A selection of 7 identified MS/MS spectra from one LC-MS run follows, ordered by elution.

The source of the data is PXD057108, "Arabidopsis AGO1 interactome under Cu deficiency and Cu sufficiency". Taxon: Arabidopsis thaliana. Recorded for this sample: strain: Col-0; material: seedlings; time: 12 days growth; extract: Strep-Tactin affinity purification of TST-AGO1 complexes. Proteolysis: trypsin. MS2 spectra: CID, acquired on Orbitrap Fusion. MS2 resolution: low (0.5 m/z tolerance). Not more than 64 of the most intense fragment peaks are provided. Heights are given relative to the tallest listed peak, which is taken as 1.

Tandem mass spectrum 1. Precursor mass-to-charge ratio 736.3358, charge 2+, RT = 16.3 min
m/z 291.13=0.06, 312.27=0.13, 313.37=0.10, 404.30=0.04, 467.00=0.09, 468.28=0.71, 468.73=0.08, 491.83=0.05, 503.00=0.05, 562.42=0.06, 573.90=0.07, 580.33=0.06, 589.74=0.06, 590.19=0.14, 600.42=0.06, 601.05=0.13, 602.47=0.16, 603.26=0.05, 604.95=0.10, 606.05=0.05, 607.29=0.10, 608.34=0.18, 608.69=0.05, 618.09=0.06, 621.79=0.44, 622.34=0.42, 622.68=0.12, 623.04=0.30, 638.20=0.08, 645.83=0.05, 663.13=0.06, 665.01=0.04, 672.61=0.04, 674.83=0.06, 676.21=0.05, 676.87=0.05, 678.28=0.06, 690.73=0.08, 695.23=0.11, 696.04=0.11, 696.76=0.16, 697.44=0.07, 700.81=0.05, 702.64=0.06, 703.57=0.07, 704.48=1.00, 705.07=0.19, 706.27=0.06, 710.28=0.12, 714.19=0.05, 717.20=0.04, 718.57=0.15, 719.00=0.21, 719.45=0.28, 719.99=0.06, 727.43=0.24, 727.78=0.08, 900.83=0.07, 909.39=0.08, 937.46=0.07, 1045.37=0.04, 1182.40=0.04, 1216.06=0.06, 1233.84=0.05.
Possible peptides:
#1 NDGREM[Oxidation]YGETKR, 90%
Formula: C58H94N20O23S
Cleavages seen: 4 of 11
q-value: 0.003
What each peak is:
m/z 291.13=0.06 ?, 312.27=0.13 ?, 313.37=0.10 ?, 404.30=0.04 y3, 467.00=0.09 ?, 468.28=0.71 ?, 468.73=0.08 ?, 491.83=0.05 ?, 503.00=0.05 ?, 562.42=0.06 ?, 573.90=0.07 ?, 580.33=0.06 ?, 589.74=0.06 ?, 590.19=0.14 y5, 600.42=0.06 ?, 601.05=0.13 ?, 602.47=0.16 ?, 603.26=0.05 ?, 604.95=0.10 ?, 606.05=0.05 ?, 607.29=0.10 ?, 608.34=0.18 ?, 608.69=0.05 ?, 618.09=0.06 ?, 621.79=0.44 y10^2, 622.34=0.42 ?, 622.68=0.12 ?, 623.04=0.30 ?, 638.20=0.08 ?, 645.83=0.05 ?, 663.13=0.06 ?, 665.01=0.04 ?, 672.61=0.04 ?, 674.83=0.06 ?, 676.21=0.05 ?, 676.87=0.05 ?, 678.28=0.06 ?, 690.73=0.08 ?, 695.23=0.11 ?, 696.04=0.11 ?, 696.76=0.16 ?, 697.44=0.07 ?, 700.81=0.05 ?, 702.64=0.06 ?, 703.57=0.07 ?, 704.48=1.00 ?, 705.07=0.19 ?, 706.27=0.06 ?, 710.28=0.12 ?, 714.19=0.05 ?, 717.20=0.04 ?, 718.57=0.15 ?, 719.00=0.21 b6, 719.45=0.28 ?, 719.99=0.06 ?, 727.43=0.24 precursor-18^2, 727.78=0.08 ?, 900.83=0.07 ?, 909.39=0.08 ?, 937.46=0.07 ?, 1045.37=0.04 ?, 1182.40=0.04 ?, 1216.06=0.06 ?, 1233.84=0.05 ?.

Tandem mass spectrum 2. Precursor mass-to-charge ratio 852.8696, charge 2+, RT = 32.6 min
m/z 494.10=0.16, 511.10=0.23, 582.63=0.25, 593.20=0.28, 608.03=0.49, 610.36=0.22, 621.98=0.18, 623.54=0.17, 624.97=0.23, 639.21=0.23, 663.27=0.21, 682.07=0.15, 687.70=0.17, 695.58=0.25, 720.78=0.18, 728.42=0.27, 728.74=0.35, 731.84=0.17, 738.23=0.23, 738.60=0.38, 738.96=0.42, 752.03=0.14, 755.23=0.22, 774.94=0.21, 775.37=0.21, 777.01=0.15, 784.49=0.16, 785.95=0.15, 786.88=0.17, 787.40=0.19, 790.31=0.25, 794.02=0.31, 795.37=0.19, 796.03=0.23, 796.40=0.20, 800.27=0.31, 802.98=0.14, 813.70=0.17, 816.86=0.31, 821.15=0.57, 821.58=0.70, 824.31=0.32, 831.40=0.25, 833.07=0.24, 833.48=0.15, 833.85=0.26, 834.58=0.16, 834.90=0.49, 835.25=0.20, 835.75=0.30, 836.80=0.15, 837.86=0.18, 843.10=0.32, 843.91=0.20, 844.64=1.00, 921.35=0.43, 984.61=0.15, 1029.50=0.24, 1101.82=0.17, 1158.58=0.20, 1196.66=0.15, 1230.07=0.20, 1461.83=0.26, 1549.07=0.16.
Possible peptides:
#1 SRAMTEMNGAFC[Carbamidomethyl]SSR, 90%
Formula: C66H109N23O24S3
Cleavages seen: 5 of 14
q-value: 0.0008
What each peak is:
m/z 494.10=0.16 ?, 511.10=0.23 ?, 582.63=0.25 ?, 593.20=0.28 ?, 608.03=0.49 ?, 610.36=0.22 ?, 621.98=0.18 ?, 623.54=0.17 ?, 624.97=0.23 ?, 639.21=0.23 ?, 663.27=0.21 ?, 682.07=0.15 ?, 687.70=0.17 ?, 695.58=0.25 ?, 720.78=0.18 ?, 728.42=0.27 ?, 728.74=0.35 ?, 731.84=0.17 ?, 738.23=0.23 ?, 738.60=0.38 ?, 738.96=0.42 ?, 752.03=0.14 ?, 755.23=0.22 ?, 774.94=0.21 ?, 775.37=0.21 ?, 777.01=0.15 ?, 784.49=0.16 y7, 785.95=0.15 ?, 786.88=0.17 ?, 787.40=0.19 ?, 790.31=0.25 b7-17, 794.02=0.31 ?, 795.37=0.19 ?, 796.03=0.23 ?, 796.40=0.20 ?, 800.27=0.31 ?, 802.98=0.14 ?, 813.70=0.17 ?, 816.86=0.31 ?, 821.15=0.57 ?, 821.58=0.70 ?, 824.31=0.32 ?, 831.40=0.25 ?, 833.07=0.24 ?, 833.48=0.15 ?, 833.85=0.26 ?, 834.58=0.16 ?, 834.90=0.49 ?, 835.25=0.20 ?, 835.75=0.30 ?, 836.80=0.15 ?, 837.86=0.18 ?, 843.10=0.32 ?, 843.91=0.20 ?, 844.64=1.00 ?, 921.35=0.43 b8, 984.61=0.15 ?, 1029.50=0.24 y9, 1101.82=0.17 ?, 1158.58=0.20 y10, 1196.66=0.15 b11, 1230.07=0.20 ?, 1461.83=0.26 y13, 1549.07=0.16 ?.

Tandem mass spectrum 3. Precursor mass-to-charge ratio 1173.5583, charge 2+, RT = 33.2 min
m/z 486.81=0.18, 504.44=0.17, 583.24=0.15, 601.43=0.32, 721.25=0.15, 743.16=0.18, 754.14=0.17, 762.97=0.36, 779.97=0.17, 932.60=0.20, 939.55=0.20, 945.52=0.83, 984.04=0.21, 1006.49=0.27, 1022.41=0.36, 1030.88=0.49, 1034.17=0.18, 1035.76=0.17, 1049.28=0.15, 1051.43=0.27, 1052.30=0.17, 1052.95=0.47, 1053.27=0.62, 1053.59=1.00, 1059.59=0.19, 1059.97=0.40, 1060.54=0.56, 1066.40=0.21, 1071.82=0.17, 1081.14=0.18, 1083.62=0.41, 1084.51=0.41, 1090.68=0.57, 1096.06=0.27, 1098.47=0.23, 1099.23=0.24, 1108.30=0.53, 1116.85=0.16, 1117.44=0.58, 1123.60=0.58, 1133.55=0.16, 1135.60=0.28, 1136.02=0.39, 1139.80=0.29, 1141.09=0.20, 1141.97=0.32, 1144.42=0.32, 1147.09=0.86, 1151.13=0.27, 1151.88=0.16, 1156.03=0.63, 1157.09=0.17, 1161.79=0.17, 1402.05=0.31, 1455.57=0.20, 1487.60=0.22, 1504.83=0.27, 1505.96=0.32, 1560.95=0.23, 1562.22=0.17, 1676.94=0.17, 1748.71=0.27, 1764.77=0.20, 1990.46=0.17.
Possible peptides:
#1 LQPMISGDGQGTTDGEVDKNQR, 90%
Formula: C94H156N30O38S
Cleavages seen: 10 of 21
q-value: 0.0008
What each peak is:
m/z 486.81=0.18 ?, 504.44=0.17 ?, 583.24=0.15 b5, 601.43=0.32 ?, 721.25=0.15 ?, 743.16=0.18 ?, 754.14=0.17 ?, 762.97=0.36 ?, 779.97=0.17 ?, 932.60=0.20 ?, 939.55=0.20 ?, 945.52=0.83 y8, 984.04=0.21 ?, 1006.49=0.27 ?, 1022.41=0.36 b20^2, 1030.88=0.49 ?, 1034.17=0.18 ?, 1035.76=0.17 ?, 1049.28=0.15 ?, 1051.43=0.27 ?, 1052.30=0.17 ?, 1052.95=0.47 ?, 1053.27=0.62 y20^2, 1053.59=1.00 ?, 1059.59=0.19 ?, 1059.97=0.40 ?, 1060.54=0.56 y9, 1066.40=0.21 b11-18, 1071.82=0.17 ?, 1081.14=0.18 ?, 1083.62=0.41 ?, 1084.51=0.41 b11, 1090.68=0.57 ?, 1096.06=0.27 ?, 1098.47=0.23 ?, 1099.23=0.24 ?, 1108.30=0.53 ?, 1116.85=0.16 ?, 1117.44=0.58 y21^2, 1123.60=0.58 ?, 1133.55=0.16 ?, 1135.60=0.28 ?, 1136.02=0.39 ?, 1139.80=0.29 ?, 1141.09=0.20 ?, 1141.97=0.32 ?, 1144.42=0.32 ?, 1147.09=0.86 ?, 1151.13=0.27 ?, 1151.88=0.16 ?, 1156.03=0.63 ?, 1157.09=0.17 ?, 1161.79=0.17 y10, 1402.05=0.31 ?, 1455.57=0.20 ?, 1487.60=0.22 ?, 1504.83=0.27 y14, 1505.96=0.32 y14+i, 1560.95=0.23 ?, 1562.22=0.17 ?, 1676.94=0.17 y16, 1748.71=0.27 ?, 1764.77=0.20 ?, 1990.46=0.17 ?.

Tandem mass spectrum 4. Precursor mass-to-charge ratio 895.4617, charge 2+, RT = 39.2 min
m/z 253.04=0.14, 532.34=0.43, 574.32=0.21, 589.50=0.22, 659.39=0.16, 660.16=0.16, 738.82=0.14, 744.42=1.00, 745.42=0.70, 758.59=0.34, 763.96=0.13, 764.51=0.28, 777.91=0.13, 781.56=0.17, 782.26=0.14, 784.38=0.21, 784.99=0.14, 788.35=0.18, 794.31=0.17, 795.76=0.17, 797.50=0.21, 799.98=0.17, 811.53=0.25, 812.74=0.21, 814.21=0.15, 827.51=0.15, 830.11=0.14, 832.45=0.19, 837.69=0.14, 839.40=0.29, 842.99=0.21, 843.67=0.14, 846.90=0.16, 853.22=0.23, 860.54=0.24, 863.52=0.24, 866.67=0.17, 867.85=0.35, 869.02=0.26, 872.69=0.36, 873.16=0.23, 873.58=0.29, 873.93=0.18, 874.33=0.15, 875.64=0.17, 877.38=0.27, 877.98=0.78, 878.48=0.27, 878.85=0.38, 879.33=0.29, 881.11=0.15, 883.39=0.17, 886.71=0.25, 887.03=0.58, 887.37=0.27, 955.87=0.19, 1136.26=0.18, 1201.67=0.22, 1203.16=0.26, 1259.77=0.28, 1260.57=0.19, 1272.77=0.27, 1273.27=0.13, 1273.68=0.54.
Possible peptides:
#1 EFVAAASELKPDSGVNR, 90%
Formula: C77H124N22O27
Cleavages seen: 5 of 16
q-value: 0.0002
What each peak is:
m/z 253.04=0.14 ?, 532.34=0.43 y5, 574.32=0.21 ?, 589.50=0.22 b6, 659.39=0.16 ?, 660.16=0.16 ?, 738.82=0.14 ?, 744.42=1.00 y7, 745.42=0.70 ?, 758.59=0.34 ?, 763.96=0.13 ?, 764.51=0.28 ?, 777.91=0.13 ?, 781.56=0.17 ?, 782.26=0.14 ?, 784.38=0.21 ?, 784.99=0.14 ?, 788.35=0.18 ?, 794.31=0.17 ?, 795.76=0.17 ?, 797.50=0.21 ?, 799.98=0.17 ?, 811.53=0.25 ?, 812.74=0.21 ?, 814.21=0.15 ?, 827.51=0.15 ?, 830.11=0.14 ?, 832.45=0.19 ?, 837.69=0.14 ?, 839.40=0.29 ?, 842.99=0.21 ?, 843.67=0.14 ?, 846.90=0.16 ?, 853.22=0.23 ?, 860.54=0.24 ?, 863.52=0.24 ?, 866.67=0.17 ?, 867.85=0.35 ?, 869.02=0.26 ?, 872.69=0.36 y8, 873.16=0.23 ?, 873.58=0.29 ?, 873.93=0.18 ?, 874.33=0.15 ?, 875.64=0.17 ?, 877.38=0.27 ?, 877.98=0.78 ?, 878.48=0.27 ?, 878.85=0.38 ?, 879.33=0.29 ?, 881.11=0.15 ?, 883.39=0.17 ?, 886.71=0.25 precursor-18^2, 887.03=0.58 ?, 887.37=0.27 ?, 955.87=0.19 ?, 1136.26=0.18 ?, 1201.67=0.22 y11, 1203.16=0.26 ?, 1259.77=0.28 ?, 1260.57=0.19 ?, 1272.77=0.27 y12, 1273.27=0.13 ?, 1273.68=0.54 ?.

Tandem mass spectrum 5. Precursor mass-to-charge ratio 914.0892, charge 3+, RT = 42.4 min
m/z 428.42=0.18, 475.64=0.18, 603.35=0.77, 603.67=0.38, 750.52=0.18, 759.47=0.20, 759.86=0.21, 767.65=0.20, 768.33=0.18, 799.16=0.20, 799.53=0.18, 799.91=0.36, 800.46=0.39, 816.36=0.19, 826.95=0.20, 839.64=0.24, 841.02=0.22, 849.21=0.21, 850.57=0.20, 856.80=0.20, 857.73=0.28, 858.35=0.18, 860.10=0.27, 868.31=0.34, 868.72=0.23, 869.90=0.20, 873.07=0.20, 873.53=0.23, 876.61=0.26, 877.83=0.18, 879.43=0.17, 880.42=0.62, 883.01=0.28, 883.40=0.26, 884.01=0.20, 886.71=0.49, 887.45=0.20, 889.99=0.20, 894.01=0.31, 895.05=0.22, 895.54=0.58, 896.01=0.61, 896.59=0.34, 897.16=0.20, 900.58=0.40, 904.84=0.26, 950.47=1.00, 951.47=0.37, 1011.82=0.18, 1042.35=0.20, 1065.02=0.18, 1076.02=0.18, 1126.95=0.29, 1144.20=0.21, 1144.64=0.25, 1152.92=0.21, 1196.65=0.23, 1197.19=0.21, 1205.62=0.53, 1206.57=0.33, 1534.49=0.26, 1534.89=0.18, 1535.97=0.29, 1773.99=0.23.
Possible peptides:
#1 SPSMSASTMASAPVVRDDLADSSENSK, 90%
Formula: C109H182N32O46S2
Cleavages seen: 6 of 26
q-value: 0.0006
What each peak is:
m/z 428.42=0.18 ?, 475.64=0.18 ?, 603.35=0.77 ?, 603.67=0.38 b13^2, 750.52=0.18 ?, 759.47=0.20 ?, 759.86=0.21 ?, 767.65=0.20 ?, 768.33=0.18 y14^2, 799.16=0.20 ?, 799.53=0.18 ?, 799.91=0.36 ?, 800.46=0.39 ?, 816.36=0.19 y15^2, 826.95=0.20 ?, 839.64=0.24 ?, 841.02=0.22 ?, 849.21=0.21 ?, 850.57=0.20 ?, 856.80=0.20 ?, 857.73=0.28 ?, 858.35=0.18 ?, 860.10=0.27 ?, 868.31=0.34 ?, 868.72=0.23 ?, 869.90=0.20 ?, 873.07=0.20 ?, 873.53=0.23 ?, 876.61=0.26 ?, 877.83=0.18 ?, 879.43=0.17 ?, 880.42=0.62 b9, 883.01=0.28 ?, 883.40=0.26 ?, 884.01=0.20 ?, 886.71=0.49 ?, 887.45=0.20 ?, 889.99=0.20 ?, 894.01=0.31 ?, 895.05=0.22 ?, 895.54=0.58 y17^2, 896.01=0.61 ?, 896.59=0.34 ?, 897.16=0.20 ?, 900.58=0.40 ?, 904.84=0.26 ?, 950.47=1.00 y9, 951.47=0.37 ?, 1011.82=0.18 ?, 1042.35=0.20 ?, 1065.02=0.18 ?, 1076.02=0.18 ?, 1126.95=0.29 ?, 1144.20=0.21 ?, 1144.64=0.25 ?, 1152.92=0.21 ?, 1196.65=0.23 ?, 1197.19=0.21 b24^2, 1205.62=0.53 ?, 1206.57=0.33 ?, 1534.49=0.26 ?, 1534.89=0.18 y14, 1535.97=0.29 ?, 1773.99=0.23 ?.

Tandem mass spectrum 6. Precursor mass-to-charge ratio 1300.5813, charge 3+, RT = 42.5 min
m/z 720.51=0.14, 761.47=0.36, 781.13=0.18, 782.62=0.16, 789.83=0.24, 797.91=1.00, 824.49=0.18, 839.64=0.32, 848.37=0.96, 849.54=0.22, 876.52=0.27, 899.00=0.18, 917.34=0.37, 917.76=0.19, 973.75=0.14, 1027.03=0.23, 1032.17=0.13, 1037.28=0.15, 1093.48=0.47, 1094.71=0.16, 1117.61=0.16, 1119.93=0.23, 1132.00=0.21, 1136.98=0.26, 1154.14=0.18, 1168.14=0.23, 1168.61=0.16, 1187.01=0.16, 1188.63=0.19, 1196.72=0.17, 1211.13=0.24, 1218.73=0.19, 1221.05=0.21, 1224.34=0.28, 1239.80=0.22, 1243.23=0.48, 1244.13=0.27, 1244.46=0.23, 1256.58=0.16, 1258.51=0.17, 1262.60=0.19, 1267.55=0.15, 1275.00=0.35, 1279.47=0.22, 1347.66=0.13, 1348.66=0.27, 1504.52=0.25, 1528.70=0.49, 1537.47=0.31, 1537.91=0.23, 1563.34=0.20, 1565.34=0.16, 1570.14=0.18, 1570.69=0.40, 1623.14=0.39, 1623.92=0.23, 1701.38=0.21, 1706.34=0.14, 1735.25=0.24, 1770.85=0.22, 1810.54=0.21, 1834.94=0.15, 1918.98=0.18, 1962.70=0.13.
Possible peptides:
#1 NTEFYGDEHLGSTTNGNMVHTPATGNYDDSLETRR, 90%
Formula: C162H243N49O62S
Cleavages seen: 11 of 34
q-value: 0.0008
What each peak is:
m/z 720.51=0.14 ?, 761.47=0.36 y6, 781.13=0.18 ?, 782.62=0.16 ?, 789.83=0.24 ?, 797.91=1.00 y14^2, 824.49=0.18 ?, 839.64=0.32 ?, 848.37=0.96 y15^2, 849.54=0.22 ?, 876.52=0.27 y7, 899.00=0.18 y25^3, 917.34=0.37 y16^2, 917.76=0.19 ?, 973.75=0.14 ?, 1027.03=0.23 ?, 1032.17=0.13 y18^2, 1037.28=0.15 ?, 1093.48=0.47 b9, 1094.71=0.16 ?, 1117.61=0.16 y20^2, 1119.93=0.23 ?, 1132.00=0.21 ?, 1136.98=0.26 ?, 1154.14=0.18 ?, 1168.14=0.23 ?, 1168.61=0.16 ?, 1187.01=0.16 ?, 1188.63=0.19 b10-18, 1196.72=0.17 ?, 1211.13=0.24 ?, 1218.73=0.19 ?, 1221.05=0.21 ?, 1224.34=0.28 ?, 1239.80=0.22 ?, 1243.23=0.48 ?, 1244.13=0.27 ?, 1244.46=0.23 ?, 1256.58=0.16 ?, 1258.51=0.17 ?, 1262.60=0.19 ?, 1267.55=0.15 ?, 1275.00=0.35 ?, 1279.47=0.22 ?, 1347.66=0.13 y25^2, 1348.66=0.27 ?, 1504.52=0.25 ?, 1528.70=0.49 ?, 1537.47=0.31 y28^2, 1537.91=0.23 ?, 1563.34=0.20 ?, 1565.34=0.16 ?, 1570.14=0.18 b29^2, 1570.69=0.40 ?, 1623.14=0.39 y30^2, 1623.92=0.23 ?, 1701.38=0.21 ?, 1706.34=0.14 ?, 1735.25=0.24 ?, 1770.85=0.22 ?, 1810.54=0.21 ?, 1834.94=0.15 ?, 1918.98=0.18 ?, 1962.70=0.13 ?.

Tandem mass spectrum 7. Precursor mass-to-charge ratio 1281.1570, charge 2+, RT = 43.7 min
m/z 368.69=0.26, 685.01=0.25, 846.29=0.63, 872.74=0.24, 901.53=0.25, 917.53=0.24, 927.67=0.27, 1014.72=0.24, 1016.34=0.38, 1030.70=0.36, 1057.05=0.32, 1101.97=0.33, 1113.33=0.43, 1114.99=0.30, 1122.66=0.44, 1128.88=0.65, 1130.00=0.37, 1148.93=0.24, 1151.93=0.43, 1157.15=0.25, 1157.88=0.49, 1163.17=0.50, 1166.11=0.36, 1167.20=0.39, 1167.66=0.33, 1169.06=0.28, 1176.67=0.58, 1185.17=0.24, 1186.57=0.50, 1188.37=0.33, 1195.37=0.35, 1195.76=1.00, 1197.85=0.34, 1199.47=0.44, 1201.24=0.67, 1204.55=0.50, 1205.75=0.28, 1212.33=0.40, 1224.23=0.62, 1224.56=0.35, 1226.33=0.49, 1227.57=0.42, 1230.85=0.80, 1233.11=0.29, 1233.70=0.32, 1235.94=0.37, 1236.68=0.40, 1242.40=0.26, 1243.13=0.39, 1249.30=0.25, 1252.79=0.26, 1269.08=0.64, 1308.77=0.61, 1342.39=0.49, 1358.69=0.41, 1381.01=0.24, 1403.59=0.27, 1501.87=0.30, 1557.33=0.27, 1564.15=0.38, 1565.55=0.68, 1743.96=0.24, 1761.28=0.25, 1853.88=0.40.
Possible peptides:
#1 GDEEELSKENVKNTAASVGEITLK, 90%
Formula: C107H181N29O43
Cleavages seen: 6 of 23
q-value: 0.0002
What each peak is:
m/z 368.69=0.26 ?, 685.01=0.25 ?, 846.29=0.63 y8, 872.74=0.24 ?, 901.53=0.25 y17^2, 917.53=0.24 y9, 927.67=0.27 ?, 1014.72=0.24 ?, 1016.34=0.38 ?, 1030.70=0.36 ?, 1057.05=0.32 ?, 1101.97=0.33 ?, 1113.33=0.43 ?, 1114.99=0.30 ?, 1122.66=0.44 ?, 1128.88=0.65 ?, 1130.00=0.37 ?, 1148.93=0.24 ?, 1151.93=0.43 ?, 1157.15=0.25 ?, 1157.88=0.49 ?, 1163.17=0.50 ?, 1166.11=0.36 ?, 1167.20=0.39 ?, 1167.66=0.33 ?, 1169.06=0.28 ?, 1176.67=0.58 ?, 1185.17=0.24 ?, 1186.57=0.50 ?, 1188.37=0.33 ?, 1195.37=0.35 y22^2, 1195.76=1.00 ?, 1197.85=0.34 ?, 1199.47=0.44 ?, 1201.24=0.67 ?, 1204.55=0.50 ?, 1205.75=0.28 ?, 1212.33=0.40 ?, 1224.23=0.62 ?, 1224.56=0.35 ?, 1226.33=0.49 ?, 1227.57=0.42 ?, 1230.85=0.80 ?, 1233.11=0.29 ?, 1233.70=0.32 ?, 1235.94=0.37 ?, 1236.68=0.40 ?, 1242.40=0.26 ?, 1243.13=0.39 ?, 1249.30=0.25 ?, 1252.79=0.26 y23^2, 1269.08=0.64 ?, 1308.77=0.61 ?, 1342.39=0.49 ?, 1358.69=0.41 b12, 1381.01=0.24 ?, 1403.59=0.27 ?, 1501.87=0.30 ?, 1557.33=0.27 ?, 1564.15=0.38 ?, 1565.55=0.68 ?, 1743.96=0.24 ?, 1761.28=0.25 ?, 1853.88=0.40 ?.